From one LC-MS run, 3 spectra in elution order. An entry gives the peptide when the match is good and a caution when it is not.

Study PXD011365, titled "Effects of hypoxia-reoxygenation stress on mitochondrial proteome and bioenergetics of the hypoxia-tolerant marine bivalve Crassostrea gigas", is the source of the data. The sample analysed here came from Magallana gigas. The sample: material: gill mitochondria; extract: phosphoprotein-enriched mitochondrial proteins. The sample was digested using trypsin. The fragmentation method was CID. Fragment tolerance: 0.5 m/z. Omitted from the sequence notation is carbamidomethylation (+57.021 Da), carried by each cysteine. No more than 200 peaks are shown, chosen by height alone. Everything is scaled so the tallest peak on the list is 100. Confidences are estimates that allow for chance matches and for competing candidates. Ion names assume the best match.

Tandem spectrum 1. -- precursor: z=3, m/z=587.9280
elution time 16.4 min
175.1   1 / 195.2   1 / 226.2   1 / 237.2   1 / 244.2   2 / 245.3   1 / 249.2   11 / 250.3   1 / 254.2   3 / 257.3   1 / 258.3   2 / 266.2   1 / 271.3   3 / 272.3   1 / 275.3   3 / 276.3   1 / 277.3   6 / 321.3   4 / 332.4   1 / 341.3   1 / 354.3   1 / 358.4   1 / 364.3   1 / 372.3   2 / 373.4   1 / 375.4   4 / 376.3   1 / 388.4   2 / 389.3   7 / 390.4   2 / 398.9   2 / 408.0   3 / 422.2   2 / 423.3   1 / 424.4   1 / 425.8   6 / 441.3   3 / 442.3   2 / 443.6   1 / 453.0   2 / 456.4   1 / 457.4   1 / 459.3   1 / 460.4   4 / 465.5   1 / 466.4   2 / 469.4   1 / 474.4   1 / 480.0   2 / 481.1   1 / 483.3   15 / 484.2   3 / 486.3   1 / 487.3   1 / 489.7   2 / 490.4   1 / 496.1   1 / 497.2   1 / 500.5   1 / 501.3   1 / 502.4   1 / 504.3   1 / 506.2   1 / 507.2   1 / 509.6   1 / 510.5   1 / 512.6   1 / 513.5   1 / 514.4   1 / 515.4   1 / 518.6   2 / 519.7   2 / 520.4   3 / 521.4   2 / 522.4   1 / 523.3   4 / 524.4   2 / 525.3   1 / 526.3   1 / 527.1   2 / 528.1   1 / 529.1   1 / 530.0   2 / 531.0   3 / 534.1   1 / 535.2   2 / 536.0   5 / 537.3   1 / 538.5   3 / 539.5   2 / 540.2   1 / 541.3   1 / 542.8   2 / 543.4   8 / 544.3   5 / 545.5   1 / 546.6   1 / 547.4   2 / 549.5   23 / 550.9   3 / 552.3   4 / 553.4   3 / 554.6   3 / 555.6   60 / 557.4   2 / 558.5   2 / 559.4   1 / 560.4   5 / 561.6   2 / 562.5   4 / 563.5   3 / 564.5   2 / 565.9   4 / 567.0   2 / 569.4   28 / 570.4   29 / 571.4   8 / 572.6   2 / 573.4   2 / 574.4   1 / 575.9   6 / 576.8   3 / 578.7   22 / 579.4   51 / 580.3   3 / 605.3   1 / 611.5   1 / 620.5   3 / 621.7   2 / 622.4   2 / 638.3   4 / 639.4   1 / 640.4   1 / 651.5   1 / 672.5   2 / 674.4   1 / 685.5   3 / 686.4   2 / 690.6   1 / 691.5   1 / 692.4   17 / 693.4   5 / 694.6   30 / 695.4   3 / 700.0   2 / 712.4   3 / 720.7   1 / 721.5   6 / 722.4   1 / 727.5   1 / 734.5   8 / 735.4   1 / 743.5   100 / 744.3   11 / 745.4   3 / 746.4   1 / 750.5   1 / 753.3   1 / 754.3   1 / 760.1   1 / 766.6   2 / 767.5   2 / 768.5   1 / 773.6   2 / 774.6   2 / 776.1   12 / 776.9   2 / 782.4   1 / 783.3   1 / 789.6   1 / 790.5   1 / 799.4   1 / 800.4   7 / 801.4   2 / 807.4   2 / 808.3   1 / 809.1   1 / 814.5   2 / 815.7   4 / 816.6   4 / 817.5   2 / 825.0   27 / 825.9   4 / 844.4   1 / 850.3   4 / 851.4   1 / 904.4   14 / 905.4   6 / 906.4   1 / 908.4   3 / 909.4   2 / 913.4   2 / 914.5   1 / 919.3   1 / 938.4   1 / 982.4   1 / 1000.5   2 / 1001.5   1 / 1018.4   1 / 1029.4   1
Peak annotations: none made
Hits: no confident match
Observed mass: 1760.762 Da

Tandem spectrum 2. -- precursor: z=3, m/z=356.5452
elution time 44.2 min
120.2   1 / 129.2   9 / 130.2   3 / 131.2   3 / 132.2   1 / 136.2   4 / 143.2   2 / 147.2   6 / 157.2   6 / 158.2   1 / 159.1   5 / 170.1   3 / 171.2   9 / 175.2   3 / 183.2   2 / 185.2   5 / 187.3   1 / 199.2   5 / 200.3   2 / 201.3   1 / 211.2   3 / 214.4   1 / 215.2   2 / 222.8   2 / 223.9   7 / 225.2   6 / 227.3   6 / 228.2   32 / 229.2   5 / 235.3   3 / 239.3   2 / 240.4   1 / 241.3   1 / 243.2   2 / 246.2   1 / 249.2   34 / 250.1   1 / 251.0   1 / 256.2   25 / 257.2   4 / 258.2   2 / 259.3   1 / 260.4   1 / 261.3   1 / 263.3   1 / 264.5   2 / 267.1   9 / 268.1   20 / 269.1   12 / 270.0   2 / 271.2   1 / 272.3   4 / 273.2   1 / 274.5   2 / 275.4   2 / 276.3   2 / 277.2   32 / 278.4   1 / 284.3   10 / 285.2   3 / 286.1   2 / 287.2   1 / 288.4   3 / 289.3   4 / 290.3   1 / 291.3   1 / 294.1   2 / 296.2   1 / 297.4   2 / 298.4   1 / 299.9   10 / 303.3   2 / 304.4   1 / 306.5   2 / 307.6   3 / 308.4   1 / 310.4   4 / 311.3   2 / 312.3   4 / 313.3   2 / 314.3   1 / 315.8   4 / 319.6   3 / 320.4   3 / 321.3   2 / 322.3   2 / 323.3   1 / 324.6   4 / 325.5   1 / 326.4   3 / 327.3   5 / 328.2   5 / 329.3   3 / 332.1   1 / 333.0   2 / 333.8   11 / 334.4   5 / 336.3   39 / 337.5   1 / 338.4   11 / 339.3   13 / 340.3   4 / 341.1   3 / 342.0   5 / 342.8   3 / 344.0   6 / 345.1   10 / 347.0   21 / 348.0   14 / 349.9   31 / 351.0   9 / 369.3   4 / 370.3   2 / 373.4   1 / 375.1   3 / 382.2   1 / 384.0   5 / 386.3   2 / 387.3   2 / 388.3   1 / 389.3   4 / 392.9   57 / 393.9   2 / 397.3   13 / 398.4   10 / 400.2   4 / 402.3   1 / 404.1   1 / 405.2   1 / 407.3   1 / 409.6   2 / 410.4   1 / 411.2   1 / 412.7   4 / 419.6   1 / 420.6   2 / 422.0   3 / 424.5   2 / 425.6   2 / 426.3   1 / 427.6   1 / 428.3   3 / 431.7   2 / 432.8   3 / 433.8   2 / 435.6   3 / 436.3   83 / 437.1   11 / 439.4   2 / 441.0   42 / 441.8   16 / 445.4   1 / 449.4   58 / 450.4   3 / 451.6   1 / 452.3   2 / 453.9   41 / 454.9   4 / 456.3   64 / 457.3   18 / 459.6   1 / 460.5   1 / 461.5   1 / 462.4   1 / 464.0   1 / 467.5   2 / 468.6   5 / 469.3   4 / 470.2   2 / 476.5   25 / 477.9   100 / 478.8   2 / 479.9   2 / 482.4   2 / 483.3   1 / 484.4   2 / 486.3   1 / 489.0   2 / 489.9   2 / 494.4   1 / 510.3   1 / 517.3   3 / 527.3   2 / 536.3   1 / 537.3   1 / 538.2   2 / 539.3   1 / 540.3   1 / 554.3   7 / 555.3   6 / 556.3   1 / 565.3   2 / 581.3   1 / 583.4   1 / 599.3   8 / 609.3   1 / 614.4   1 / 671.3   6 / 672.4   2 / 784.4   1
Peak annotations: 428.3 = y4, 671.3 = y7, 336.3 = y7^2+, 392.9 = y8^2+, 449.4 = y9^2+, 299.9 = y9^3+, 477.9 = y10^2+, 171.2 = b2, 284.3 = b3, 397.3 = b4, 129.2 = y1-H2O, 256.2 = a3, 672.4 = y7 iso1
Hits:
1. LGILGSVHSGK (confidence 0.95)
Elemental formula: C47H82N14O14 | Error: +0.3 ppm | Matched intensity: 26% | Observed mass: 1066.614 Da

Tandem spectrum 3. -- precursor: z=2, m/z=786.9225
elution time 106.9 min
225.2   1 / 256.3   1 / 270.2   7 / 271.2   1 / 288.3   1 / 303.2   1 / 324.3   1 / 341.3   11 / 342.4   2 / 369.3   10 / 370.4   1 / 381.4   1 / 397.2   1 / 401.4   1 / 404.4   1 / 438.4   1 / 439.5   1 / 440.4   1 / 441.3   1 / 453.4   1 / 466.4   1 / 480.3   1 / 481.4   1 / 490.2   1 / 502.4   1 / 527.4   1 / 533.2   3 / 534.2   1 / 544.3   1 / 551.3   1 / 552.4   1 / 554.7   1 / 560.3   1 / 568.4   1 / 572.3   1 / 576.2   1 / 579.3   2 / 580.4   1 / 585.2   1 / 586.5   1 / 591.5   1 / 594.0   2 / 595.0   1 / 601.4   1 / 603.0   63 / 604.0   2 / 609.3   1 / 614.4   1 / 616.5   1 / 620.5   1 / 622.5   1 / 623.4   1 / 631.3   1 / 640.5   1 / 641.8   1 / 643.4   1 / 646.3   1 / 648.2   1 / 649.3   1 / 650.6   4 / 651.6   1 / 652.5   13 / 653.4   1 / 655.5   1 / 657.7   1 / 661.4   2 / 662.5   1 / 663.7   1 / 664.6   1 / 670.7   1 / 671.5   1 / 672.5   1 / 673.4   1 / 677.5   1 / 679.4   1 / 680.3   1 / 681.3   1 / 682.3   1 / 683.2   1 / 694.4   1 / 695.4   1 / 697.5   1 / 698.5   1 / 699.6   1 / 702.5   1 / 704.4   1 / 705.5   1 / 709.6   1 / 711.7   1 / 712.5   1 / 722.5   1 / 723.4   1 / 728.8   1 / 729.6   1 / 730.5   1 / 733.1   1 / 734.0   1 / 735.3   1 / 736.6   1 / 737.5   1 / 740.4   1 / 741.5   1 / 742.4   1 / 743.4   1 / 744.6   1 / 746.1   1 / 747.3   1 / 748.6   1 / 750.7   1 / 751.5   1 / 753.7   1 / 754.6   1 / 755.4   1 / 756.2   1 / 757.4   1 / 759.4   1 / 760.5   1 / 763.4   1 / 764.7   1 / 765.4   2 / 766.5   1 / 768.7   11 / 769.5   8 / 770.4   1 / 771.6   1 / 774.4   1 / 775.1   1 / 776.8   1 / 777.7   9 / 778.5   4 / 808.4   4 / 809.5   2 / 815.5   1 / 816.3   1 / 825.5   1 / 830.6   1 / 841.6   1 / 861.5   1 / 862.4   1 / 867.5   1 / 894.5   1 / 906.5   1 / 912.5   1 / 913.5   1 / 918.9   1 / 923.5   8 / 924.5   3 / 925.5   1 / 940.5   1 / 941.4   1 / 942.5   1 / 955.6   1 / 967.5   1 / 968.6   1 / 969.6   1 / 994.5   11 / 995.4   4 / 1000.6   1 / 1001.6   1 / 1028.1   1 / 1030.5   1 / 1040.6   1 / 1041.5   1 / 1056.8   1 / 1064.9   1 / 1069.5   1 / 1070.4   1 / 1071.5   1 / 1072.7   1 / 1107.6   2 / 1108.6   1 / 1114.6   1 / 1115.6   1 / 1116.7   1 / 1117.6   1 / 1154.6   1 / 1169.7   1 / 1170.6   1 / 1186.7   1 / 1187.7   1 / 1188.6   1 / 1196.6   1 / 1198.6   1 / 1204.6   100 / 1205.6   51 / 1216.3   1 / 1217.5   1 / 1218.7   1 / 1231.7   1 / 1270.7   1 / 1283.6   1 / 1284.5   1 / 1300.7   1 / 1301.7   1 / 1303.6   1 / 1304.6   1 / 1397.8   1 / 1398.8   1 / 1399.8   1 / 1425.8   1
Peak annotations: none made
Hits: no confident match
Observed mass: 1571.830 Da